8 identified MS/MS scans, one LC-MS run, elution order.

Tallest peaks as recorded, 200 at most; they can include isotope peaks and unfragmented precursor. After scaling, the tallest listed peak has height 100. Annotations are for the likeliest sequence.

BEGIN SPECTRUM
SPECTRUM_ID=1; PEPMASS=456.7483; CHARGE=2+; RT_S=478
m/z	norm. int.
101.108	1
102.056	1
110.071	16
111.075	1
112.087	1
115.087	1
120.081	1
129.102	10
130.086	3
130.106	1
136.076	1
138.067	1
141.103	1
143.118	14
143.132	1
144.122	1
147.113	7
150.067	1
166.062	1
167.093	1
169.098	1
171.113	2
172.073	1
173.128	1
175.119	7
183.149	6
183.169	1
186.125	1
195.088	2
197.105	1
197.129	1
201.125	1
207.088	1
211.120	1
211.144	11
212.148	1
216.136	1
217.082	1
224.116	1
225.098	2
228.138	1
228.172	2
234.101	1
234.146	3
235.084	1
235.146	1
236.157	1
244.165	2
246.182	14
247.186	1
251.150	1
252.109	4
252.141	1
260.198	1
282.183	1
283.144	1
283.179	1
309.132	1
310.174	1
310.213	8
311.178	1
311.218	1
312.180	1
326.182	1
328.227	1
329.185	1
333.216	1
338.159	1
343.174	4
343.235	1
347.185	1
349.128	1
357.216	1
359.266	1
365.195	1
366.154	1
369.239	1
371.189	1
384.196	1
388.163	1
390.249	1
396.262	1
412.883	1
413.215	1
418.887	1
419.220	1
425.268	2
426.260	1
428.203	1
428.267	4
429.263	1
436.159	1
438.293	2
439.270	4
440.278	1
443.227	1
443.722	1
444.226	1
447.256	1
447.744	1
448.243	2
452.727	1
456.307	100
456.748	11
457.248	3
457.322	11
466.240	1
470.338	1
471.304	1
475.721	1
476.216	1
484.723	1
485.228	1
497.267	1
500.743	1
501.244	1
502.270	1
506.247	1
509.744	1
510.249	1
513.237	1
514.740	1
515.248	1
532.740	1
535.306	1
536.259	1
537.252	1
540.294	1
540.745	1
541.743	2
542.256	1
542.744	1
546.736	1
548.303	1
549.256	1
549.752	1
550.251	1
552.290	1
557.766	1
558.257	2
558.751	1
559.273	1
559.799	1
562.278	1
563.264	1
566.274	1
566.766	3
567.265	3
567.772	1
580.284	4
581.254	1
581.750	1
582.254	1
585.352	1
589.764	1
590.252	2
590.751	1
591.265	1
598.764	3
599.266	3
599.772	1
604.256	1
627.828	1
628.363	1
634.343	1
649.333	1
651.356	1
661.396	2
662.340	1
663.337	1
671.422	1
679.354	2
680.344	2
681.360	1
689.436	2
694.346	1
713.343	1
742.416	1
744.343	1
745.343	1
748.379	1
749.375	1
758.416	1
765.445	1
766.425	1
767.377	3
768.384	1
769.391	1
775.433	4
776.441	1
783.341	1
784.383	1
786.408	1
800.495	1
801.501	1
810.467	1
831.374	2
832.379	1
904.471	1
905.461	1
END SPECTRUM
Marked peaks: 101.108 Imm-K, 110.071 Imm-H, 111.075 Imm-H 13C, 129.102 y1-H2O+, 130.086 y1-NH3+, 130.106 y1-H2O+ 13C, 147.113 y1+, 216.136 y2-H2O+, 234.146 y2+, 251.150 b2+, 333.216 y3+, 447.744 precursor-H2O++, 456.748 precursor++, 457.248 precursor++ 13C, 552.290 a6+, 562.278 b6-H2O+, 563.264 b6-NH3+, 580.284 b6+, 651.356 a7+, 662.340 y7+, 679.354 b7+, 748.379 b8-H2O+, 758.416 y8-NH3+, 775.433 y8+, 776.441 y8+ 13C
Proposed peptides: {"HLGSGQVSK": "95%"}
Chemical formula: C38H65N13O13; Backbone bonds with an ion: 5 of 8; Protein's organism: Cellulophaga lytica; Residues the ladder does not order: G3-Q6

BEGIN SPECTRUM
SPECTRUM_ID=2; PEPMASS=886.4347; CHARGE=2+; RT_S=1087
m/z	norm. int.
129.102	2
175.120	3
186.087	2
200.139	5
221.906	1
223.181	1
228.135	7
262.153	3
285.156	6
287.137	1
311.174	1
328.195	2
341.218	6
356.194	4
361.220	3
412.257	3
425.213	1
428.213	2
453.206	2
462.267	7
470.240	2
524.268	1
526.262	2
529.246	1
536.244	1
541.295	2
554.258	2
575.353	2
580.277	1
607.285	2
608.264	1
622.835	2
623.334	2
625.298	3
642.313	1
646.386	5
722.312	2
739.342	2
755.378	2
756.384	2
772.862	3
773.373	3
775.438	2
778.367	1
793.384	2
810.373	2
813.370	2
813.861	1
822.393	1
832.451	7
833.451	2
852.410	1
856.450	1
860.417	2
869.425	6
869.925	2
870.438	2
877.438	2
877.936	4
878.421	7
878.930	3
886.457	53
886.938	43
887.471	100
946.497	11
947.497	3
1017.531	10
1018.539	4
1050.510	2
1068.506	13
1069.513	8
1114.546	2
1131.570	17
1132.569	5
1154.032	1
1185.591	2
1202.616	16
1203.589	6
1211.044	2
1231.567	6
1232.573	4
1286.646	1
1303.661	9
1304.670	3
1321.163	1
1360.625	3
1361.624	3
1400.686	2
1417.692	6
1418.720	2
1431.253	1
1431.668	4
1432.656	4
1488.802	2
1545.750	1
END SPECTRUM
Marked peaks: 129.102 y1-H2O+, 200.139 a2+, 228.135 b2+, 341.218 b3+, 412.257 b4+, 524.268 b5-NH3+, 541.295 b5+, 607.285 y10-H2O++, 755.378 y6+, 756.384 y6+ 13C, 772.862 y13++, 813.370 b14++, 877.438 precursor-H2O++, 877.936 precursor-NH3++, 1050.510 y9-H2O+, 1068.506 y9+, 1069.513 y9+ 13C, 1231.567 y10+, 1232.573 y10+ 13C, 1360.625 y11+, 1361.624 y11+ 13C, 1431.668 y12+
Proposed peptides: {"NLLAEYPSEHRDEAK": "99%"}
Chemical formula: C76H118N22O27; Backbone bonds with an ion: 7 of 14; Protein's organism: Cellulophaga lytica; Residues the ladder does not order: N1-L2, P7-E9, H10-A14

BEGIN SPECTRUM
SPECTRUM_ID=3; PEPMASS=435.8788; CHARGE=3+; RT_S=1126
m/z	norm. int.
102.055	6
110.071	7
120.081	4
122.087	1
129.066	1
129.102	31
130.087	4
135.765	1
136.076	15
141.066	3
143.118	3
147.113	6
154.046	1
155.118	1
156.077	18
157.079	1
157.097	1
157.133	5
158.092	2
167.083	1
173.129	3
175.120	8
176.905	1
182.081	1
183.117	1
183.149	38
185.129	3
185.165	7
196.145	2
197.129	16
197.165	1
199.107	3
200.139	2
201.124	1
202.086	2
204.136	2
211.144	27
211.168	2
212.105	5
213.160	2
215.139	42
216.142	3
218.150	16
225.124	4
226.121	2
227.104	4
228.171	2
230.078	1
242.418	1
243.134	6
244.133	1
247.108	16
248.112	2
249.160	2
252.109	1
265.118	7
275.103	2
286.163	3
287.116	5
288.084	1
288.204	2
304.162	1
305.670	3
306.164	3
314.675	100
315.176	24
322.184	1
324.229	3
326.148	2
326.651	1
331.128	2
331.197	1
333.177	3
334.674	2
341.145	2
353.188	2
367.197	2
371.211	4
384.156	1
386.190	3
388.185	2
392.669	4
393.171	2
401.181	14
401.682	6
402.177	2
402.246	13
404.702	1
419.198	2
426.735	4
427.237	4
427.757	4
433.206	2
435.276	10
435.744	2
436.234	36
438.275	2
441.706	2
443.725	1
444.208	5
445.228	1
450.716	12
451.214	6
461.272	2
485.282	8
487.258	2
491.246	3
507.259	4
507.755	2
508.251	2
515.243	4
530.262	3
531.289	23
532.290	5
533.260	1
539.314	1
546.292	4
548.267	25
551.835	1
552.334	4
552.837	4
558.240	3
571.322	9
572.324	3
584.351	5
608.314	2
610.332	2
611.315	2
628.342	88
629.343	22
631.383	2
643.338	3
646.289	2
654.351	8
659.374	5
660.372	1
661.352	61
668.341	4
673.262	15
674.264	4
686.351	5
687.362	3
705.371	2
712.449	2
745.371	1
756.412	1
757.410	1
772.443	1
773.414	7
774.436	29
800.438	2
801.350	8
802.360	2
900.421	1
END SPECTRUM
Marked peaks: 102.055 a1+, 110.071 Imm-H, 136.076 Imm-Y, 156.077 y1+, 157.079 y1+ 13C, 265.118 a2+, 275.103 b2-H2O+, 287.116 y2+, 386.190 y3+, 388.185 b3-H2O+, 392.669 y7-NH3++, 393.171 y7-NH3++ 13C, 401.181 y7++, 401.682 y7++ 13C, 441.706 y8-H2O++, 450.716 y8++, 451.214 y8++ 13C, 487.258 b4-H2O+, 507.259 y9++, 558.240 y5+, 673.262 y6+, 674.264 y6+ 13C, 801.350 y7+, 802.360 y7+ 13C, 900.421 y8+
Proposed peptides: {"EYIVKDGDVMH": "90%"}
Chemical formula: C57H88N14O19S; Backbone bonds with an ion: 8 of 10; Protein's organism: Cellulophaga lytica; Residues the ladder does not order: E1-Y2, G7-D8

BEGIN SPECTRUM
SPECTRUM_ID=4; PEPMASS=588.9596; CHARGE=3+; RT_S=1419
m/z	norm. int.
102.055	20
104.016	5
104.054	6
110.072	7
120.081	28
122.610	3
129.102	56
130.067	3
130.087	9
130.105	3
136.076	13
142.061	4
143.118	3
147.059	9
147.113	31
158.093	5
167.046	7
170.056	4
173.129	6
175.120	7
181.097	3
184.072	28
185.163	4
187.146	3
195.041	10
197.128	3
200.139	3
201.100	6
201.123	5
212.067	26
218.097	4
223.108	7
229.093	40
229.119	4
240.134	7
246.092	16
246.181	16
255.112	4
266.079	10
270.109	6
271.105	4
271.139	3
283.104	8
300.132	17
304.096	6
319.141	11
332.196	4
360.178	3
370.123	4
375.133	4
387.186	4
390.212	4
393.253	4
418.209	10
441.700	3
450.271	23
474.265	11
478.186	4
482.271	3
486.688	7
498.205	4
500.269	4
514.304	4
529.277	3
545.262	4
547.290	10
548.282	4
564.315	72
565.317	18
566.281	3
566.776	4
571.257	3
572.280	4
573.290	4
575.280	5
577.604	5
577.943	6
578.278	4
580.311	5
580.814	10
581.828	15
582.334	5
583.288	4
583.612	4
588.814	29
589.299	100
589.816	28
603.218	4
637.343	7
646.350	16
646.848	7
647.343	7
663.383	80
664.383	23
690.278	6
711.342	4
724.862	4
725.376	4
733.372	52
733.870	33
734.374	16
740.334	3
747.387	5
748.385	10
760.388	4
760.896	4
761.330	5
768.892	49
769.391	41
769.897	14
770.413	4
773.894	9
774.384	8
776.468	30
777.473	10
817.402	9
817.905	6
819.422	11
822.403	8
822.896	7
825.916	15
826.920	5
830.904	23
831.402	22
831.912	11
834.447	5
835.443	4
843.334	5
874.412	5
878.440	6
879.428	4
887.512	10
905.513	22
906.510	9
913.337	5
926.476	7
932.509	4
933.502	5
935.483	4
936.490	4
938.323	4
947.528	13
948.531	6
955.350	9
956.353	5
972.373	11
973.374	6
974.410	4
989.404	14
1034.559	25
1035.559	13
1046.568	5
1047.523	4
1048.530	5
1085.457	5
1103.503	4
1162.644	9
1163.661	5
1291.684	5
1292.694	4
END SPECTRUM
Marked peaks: 102.055 Imm-E, 120.081 Imm-F, 129.102 y1-H2O+, 130.087 y1-NH3+, 130.105 y1-H2O+ 13C, 147.113 y1+, 197.128 y3++, 201.100 a2+, 212.067 b2-NH3+, 218.097 int(AC[+71.0371]-CO), 229.093 b2+, 246.092 int(AC[+71.0371]), 246.181 y2+, 271.139 int(VNG), 283.104 b3-NH3+, 300.132 b3+, 304.096 int(C[+71.0371]E), 319.141 int(NGF), 332.196 y6++, 375.133 int(AC[+71.0371]E), 387.186 int(EKE), 393.253 y3+, 418.209 int(VNGF), 450.271 y4+, 486.688 b8-NH3++, 500.269 int(KEEI), 547.290 y5-NH3+, 564.315 y5+, 565.317 y5+ 13C, 581.828 y10++, 582.334 y10++ 13C, 583.288 precursor-NH3+++, 603.218 b5+, 637.343 y11-H2O++, 646.350 y11++, 646.848 y11++ 13C, 663.383 y6+, 664.383 y6+ 13C, 724.862 y12-NH3++, 733.372 y12++, 733.870 y12++ 13C, 734.374 y12++ 13C2, 760.388 y13-NH3++, 760.896 y13-NH3++ 13C, 768.892 y13++, 769.391 y13++ 13C, 769.897 y13++ 13C2, 776.468 y7+, 777.473 y7+ 13C, 817.402 y14-NH3++, 817.905 y14-NH3++ 13C, 825.916 y14++, 843.334 b7-NH3+, 887.512 y8-H2O+, 905.513 y8+, 906.510 y8+ 13C, 972.373 b8-NH3+, 973.374 b8-NH3+ 13C, 989.404 b8+, 1034.559 y9+, 1035.559 y9+ 13C, 1085.457 b9-NH3+, 1162.644 y10+, 1291.684 y11+, 1292.694 y11+ 13C
Proposed peptides: {"NNAC[+71.0371]EKEEIVNGFVK": "90%"}
Protein's organism: Cellulophaga lytica

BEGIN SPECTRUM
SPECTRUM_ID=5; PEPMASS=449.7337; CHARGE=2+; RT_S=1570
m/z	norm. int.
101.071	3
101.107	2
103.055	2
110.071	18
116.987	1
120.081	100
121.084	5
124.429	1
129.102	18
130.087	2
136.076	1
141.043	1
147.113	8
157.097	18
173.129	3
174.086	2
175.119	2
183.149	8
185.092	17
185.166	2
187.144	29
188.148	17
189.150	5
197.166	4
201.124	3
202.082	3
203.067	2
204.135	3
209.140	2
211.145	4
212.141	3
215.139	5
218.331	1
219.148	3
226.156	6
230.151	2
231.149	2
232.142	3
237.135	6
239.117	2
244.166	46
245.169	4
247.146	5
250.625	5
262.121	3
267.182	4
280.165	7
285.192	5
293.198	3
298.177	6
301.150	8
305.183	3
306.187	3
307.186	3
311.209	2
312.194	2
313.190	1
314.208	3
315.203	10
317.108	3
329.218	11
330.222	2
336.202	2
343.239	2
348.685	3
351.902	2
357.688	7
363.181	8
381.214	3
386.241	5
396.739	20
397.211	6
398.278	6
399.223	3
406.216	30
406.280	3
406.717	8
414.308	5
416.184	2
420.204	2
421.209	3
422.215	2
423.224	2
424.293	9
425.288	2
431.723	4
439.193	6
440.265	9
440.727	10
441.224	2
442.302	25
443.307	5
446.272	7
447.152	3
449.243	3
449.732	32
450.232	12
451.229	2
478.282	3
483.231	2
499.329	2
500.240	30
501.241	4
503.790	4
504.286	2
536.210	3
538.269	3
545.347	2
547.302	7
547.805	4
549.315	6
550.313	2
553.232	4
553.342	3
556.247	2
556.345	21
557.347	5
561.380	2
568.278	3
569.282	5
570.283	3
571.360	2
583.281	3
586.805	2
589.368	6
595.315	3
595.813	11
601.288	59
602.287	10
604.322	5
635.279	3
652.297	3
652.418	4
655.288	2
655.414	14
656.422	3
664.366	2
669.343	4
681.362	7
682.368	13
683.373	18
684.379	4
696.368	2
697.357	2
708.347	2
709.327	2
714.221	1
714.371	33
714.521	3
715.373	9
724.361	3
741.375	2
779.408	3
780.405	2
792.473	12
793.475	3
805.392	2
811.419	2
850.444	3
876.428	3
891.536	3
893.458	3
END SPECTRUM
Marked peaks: 110.071 Imm-H, 157.097 a2+, 175.119 y1+, 185.092 b2+, 232.142 y2+, 250.625 y4++, 280.165 b3-H2O+, 298.177 b3+, 301.150 y5++, 312.194 int(PLT), 348.685 y6-H2O++, 357.688 y6++, 363.181 y3+, 381.214 b4-H2O+, 397.211 y7-H2O++, 399.223 b4+, 406.216 y7++, 406.717 y7++ 13C, 440.727 precursor-H2O++, 449.732 precursor++, 450.232 precursor++ 13C, 500.240 y4+, 501.241 y4+ 13C, 583.281 y5-H2O+, 601.288 y5+, 602.287 y5+ 13C, 696.368 y6-H2O+, 697.357 y6-NH3+, 714.371 y6+, 715.373 y6+ 13C, 811.419 y7+
Proposed peptides: {"SPLTHMGR": "99%"}
Chemical formula: C37H63N13O11S; Backbone bonds with an ion: 7 of 7; Protein's organism: Cellulophaga lytica; Residues the ladder does not order: none

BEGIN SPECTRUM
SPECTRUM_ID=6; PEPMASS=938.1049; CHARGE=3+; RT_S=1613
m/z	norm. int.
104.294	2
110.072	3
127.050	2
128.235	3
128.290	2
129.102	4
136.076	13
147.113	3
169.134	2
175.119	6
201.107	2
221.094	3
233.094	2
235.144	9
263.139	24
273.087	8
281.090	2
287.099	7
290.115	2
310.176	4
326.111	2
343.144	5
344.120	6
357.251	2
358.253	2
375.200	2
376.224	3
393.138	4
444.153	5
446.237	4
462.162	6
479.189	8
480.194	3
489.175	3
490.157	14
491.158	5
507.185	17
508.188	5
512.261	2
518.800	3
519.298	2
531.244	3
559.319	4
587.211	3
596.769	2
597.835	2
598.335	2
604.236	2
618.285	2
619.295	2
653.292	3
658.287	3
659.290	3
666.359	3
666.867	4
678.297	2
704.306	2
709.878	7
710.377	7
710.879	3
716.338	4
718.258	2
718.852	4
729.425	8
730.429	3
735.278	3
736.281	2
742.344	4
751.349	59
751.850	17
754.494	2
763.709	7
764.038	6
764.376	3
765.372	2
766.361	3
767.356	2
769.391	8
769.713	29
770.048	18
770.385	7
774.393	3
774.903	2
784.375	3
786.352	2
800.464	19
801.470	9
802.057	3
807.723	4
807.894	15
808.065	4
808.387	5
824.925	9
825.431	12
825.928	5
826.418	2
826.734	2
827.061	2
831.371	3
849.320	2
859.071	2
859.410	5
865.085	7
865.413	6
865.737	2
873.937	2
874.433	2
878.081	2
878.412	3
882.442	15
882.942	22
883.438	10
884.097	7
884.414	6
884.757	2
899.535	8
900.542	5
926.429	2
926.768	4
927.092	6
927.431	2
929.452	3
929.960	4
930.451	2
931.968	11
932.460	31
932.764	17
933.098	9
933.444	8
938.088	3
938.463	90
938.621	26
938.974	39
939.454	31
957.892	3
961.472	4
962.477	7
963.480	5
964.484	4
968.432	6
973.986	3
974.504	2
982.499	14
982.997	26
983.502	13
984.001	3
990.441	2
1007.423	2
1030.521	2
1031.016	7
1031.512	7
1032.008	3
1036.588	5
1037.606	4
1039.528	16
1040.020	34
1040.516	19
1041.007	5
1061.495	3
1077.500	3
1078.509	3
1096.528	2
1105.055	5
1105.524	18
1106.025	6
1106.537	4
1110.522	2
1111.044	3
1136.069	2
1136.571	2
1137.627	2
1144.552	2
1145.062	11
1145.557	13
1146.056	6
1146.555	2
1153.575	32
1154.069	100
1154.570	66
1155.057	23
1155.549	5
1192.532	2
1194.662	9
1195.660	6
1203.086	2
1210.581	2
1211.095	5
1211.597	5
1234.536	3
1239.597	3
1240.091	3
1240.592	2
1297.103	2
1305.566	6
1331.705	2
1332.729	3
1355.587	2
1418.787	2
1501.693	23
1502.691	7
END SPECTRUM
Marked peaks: 110.072 Imm-H, 136.076 Imm-Y, 175.119 y1+, 221.094 b2+, 287.099 int(N(deam)GN), 343.144 int(NPM), 344.120 int(GN(deam)GN), 375.200 y3+, 393.138 b4+, 446.237 y4+, 479.189 a5+, 480.194 a5+ 13C, 489.175 b5-H2O+, 490.157 b5-NH3+, 491.158 b5-NH3+ 13C, 507.185 b5+, 508.188 b5+ 13C, 518.800 y10++, 519.298 y10++ 13C, 559.319 y5+, 587.211 b6-NH3+, 597.835 y12++, 598.335 y12++ 13C, 604.236 b6+, 658.287 int(PMNTVD), 666.359 y13++, 666.867 y13++ 13C, 709.878 y14++, 710.377 y14++ 13C, 710.879 y14++ 13C2, 718.258 b7-NH3+, 729.425 y7+, 730.429 y7+ 13C, 735.278 b7+, 736.281 b7+ 13C, 774.393 y15++, 800.464 y8+, 801.470 y8+ 13C, 824.925 y16++, 825.431 y16++ 13C, 825.928 y16++ 13C2, 849.320 b8+, 873.937 y17-NH3++, 874.433 y17-NH3++ 13C, 882.442 y17++, 882.942 y17++ 13C, 883.438 y17++ 13C2, 899.535 y9+, 900.542 y9+ 13C, 931.968 y18++, 973.986 y19-NH3++, 982.499 y19++, 982.997 y19++ 13C, 983.502 y19++ 13C2, 984.001 y19++ 13C3, 1030.521 y20-H2O++, 1031.016 y20-NH3++, 1031.512 y20-NH3++ 13C, 1032.008 y20-NH3++ 13C2, 1036.588 y10+, 1039.528 y20++, 1096.528 y21-NH3++, 1105.055 y21++, 1137.627 y11+, 1144.552 y22-H2O++, 1145.062 y22-NH3++, 1145.557 y22-NH3++ 13C, 1146.056 y22-NH3++ 13C2, 1146.555 y22-NH3++ 13C3, 1153.575 y22++, 1194.662 y12+, 1195.660 y12+ 13C, 1210.581 y23++, 1331.705 y13+
Proposed peptides: {"YGN(deam)GNPMNTVDTESHGTHVAGIIAAER": "90%", "YGNGN(deam)PMNTVDTESHGTHVAGIIAAER": "5%"}
The doubt is over which residue is modified.
Chemical formula: C117H182N36O43S; Backbone bonds with an ion: 22 of 26; Protein's organism: Cellulophaga lytica; Residues the ladder does not order: Y1-G2, N3-G4, G21-I22, A25-E26

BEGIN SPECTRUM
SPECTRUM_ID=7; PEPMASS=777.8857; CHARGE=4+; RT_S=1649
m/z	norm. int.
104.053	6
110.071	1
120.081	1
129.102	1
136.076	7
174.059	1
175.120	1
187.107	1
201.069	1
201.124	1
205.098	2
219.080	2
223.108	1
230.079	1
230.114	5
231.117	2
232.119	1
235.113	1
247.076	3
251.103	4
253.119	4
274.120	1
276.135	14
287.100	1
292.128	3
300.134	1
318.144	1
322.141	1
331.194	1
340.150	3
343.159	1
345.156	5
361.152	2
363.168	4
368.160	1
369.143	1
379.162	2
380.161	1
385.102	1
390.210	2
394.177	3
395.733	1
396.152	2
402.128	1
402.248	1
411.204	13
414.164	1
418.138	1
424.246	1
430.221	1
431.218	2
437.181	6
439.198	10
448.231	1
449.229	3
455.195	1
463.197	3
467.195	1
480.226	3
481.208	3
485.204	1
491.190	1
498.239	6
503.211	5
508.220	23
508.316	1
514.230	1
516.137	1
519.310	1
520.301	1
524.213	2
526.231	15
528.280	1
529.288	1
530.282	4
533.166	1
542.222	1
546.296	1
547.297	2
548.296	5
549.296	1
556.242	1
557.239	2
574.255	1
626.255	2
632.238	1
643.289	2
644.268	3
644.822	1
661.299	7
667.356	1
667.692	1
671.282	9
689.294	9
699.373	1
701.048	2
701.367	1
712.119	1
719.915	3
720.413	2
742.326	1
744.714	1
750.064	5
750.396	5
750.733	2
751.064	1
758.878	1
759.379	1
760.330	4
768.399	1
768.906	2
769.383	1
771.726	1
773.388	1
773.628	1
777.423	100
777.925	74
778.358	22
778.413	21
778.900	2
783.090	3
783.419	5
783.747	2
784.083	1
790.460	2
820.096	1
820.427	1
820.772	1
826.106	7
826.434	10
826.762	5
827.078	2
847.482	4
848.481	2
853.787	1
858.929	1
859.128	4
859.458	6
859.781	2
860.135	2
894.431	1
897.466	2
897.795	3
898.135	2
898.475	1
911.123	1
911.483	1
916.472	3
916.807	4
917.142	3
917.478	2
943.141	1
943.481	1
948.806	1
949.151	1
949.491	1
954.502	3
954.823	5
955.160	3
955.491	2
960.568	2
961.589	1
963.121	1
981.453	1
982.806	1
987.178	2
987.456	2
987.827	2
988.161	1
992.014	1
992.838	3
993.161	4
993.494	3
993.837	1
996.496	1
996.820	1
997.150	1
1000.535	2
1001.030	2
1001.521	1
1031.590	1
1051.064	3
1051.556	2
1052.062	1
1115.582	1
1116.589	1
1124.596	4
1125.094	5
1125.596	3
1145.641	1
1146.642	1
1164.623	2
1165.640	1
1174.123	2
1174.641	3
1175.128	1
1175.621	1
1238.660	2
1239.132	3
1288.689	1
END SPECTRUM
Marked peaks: 104.053 Imm-M, 110.071 Imm-H, 120.081 Imm-F, 136.076 Imm-Y, 175.120 y1+, 219.080 a2+, 247.076 b2+, 287.100 int(DNG), 300.134 int(NNA), 318.144 int(GPY), 322.141 int(TGY), 395.733 y7++, 402.128 int(DNGD), 402.248 y4+, 418.138 b4+, 424.246 y8++, 516.137 b5-NH3+, 533.166 b5+, 632.238 b6+, 667.356 y18+++, 667.692 y18+++ 13C, 701.048 y19+++, 750.064 y20+++, 750.396 y20+++ 13C, 750.733 y20+++ 13C2, 751.064 y20+++ 13C3, 773.388 precursor-NH3++++, 783.090 y21+++, 783.419 y21+++ 13C, 783.747 y21+++ 13C2, 784.083 y21+++ 13C3, 790.460 y7+, 826.106 y22+++, 826.434 y22+++ 13C, 826.762 y22+++ 13C2, 847.482 y8+, 848.481 y8+ 13C, 859.128 y23+++, 859.458 y23+++ 13C, 897.466 y24+++, 897.795 y24+++ 13C, 898.135 y24+++ 13C2, 898.475 y24+++ 13C3, 916.472 y25+++, 916.807 y25+++ 13C, 917.142 y25+++ 13C2, 917.478 y25+++ 13C3, 954.502 y26+++, 960.568 y9+, 992.014 y18-NH3++, 992.838 y27+++, 1000.535 y18++, 1001.030 y18++ 13C, 1031.590 y10+, 1051.064 y19++, 1115.582 y20-H2O++, 1124.596 y20++, 1125.094 y20++ 13C, 1125.596 y20++ 13C2, 1145.641 y11+, 1146.642 y11+ 13C, 1174.123 y21++, 1238.660 y22++
Proposed peptides: {"MDNGDVEVFTGYRVQHNNALGPYKGGLR as its M+1 isotope": "95%"}
Chemical formula: C135H207N41O42S; Backbone bonds with an ion: 17 of 27; Protein's organism: Cellulophaga lytica; Residues the ladder does not order: G11-N17, P22-K24, G25-L27

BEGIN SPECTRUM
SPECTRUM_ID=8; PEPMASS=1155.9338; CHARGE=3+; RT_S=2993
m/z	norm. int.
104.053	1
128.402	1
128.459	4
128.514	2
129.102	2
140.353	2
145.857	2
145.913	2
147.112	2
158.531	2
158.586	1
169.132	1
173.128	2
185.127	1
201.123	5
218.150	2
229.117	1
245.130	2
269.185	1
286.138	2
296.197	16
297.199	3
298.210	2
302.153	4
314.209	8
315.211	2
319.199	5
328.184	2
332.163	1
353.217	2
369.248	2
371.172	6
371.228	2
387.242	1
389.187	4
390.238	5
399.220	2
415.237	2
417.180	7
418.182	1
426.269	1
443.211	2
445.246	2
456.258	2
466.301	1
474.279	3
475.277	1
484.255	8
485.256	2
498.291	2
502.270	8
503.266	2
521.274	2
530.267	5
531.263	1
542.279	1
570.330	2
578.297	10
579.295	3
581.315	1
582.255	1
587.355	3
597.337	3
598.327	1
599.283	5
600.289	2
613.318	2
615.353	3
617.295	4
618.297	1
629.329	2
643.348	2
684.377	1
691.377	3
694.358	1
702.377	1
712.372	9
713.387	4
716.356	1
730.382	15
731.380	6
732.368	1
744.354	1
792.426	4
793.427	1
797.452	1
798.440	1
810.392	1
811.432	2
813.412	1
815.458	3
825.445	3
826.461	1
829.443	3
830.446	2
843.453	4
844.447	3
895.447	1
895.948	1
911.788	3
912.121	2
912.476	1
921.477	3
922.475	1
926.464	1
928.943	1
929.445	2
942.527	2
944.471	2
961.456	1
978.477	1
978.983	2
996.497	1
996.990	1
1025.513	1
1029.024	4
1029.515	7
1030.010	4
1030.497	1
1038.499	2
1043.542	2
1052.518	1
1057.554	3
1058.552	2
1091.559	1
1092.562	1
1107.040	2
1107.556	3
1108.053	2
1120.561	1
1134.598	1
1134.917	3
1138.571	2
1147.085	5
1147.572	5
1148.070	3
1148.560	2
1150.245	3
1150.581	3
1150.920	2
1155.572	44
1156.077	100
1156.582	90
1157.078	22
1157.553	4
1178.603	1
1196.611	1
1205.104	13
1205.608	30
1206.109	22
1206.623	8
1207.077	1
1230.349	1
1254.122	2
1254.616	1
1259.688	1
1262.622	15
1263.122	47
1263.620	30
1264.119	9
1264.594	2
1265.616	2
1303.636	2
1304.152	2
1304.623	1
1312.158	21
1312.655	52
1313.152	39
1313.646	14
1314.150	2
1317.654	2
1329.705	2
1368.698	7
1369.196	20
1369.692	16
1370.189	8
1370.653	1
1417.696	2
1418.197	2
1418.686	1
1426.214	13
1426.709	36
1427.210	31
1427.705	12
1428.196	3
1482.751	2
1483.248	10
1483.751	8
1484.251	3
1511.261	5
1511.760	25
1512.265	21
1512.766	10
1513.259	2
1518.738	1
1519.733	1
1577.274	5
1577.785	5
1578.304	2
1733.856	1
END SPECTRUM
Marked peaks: 104.053 Imm-M, 129.102 y1-H2O+, 147.112 y1+, 173.128 a2+, 201.123 b2+, 218.150 y2+, 286.138 int(GLD), 296.197 b3-H2O+, 297.199 b3-H2O+ 13C, 302.153 int(LMG), 314.209 b3+, 315.211 b3+ 13C, 319.199 y3+, 328.184 int(DIV), 332.163 int(SLM), 353.217 int(VPGV), 389.187 int(SLMG), 390.238 y4+, 399.220 int(GLDI), 415.237 int(LMGL), 417.180 int(MGLD), 418.182 int(MGLD) 13C, 443.211 int(DIVD), 445.246 b4+, 484.255 b5-H2O+, 485.256 b5-H2O+ 13C, 502.270 b5+, 503.266 y5-H2O+, 521.274 y5+, 578.297 y6+, 579.295 y6+ 13C, 587.355 a6+, 597.337 b6-H2O+, 615.353 b6+, 691.377 y7+, 712.372 b7-H2O+, 730.382 b7+, 731.380 b7+ 13C, 792.426 y8+, 793.427 y8+ 13C, 825.445 b8-H2O+, 843.453 b8+, 921.477 y9+, 922.475 y9+ 13C, 928.943 y17++, 929.445 y17++ 13C, 942.527 b9+, 978.477 y18++, 978.983 y18++ 13C, 1029.024 y19++, 1057.554 b10+, 1058.552 b10+ 13C, 1091.559 y11+, 1092.562 b20-NH3++, 1107.040 y21++, 1147.085 y22-NH3++, 1150.245 precursor-NH3+++, 1150.581 precursor-NH3+++ 13C, 1150.920 precursor-NH3+++ 13C2, 1178.603 y12+, 1196.611 y23-NH3++, 1205.104 y23++, 1205.608 y23++ 13C, 1206.109 y23++ 13C2, 1254.122 y24-NH3++, 1254.616 y24-NH3++ 13C, 1262.622 y24++, 1265.616 y13+, 1303.636 y25-NH3++, 1312.158 y25++, 1312.655 y25++ 13C, 1313.152 y25++ 13C2, 1313.646 y25++ 13C3, 1368.698 y26++, 1369.196 y26++ 13C, 1369.692 y26++ 13C2, 1370.189 y26++ 13C3, 1417.696 y27-NH3++, 1418.197 y27-NH3++ 13C, 1418.686 y27-NH3++ 13C2, 1426.214 y27++, 1426.709 y27++ 13C, 1427.210 y27++ 13C2, 1427.705 y27++ 13C3, 1482.751 y28++, 1511.261 y29++
Proposed peptides: {"ISLMGLDIVDVPGVTVNRFC[+71.0371]SSGIETIGMATAK": "90%"}
Protein's organism: Cellulophaga lytica

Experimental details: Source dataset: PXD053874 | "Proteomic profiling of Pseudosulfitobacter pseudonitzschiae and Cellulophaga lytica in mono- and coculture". The study covers Cellulophaga lytica and Pseudosulfitobacter pseudonitzschiae. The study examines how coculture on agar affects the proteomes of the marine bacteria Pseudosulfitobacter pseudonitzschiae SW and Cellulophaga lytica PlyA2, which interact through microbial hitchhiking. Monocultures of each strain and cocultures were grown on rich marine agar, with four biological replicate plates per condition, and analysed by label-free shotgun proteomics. Experimental condition: material: cells from agar colonies; medium: RMAR agar (1.2% agar). The enzyme used for digestion was trypsin. The measurements used Orbitrap Exploris 480 as the mass spectrometer and HCD for fragmentation.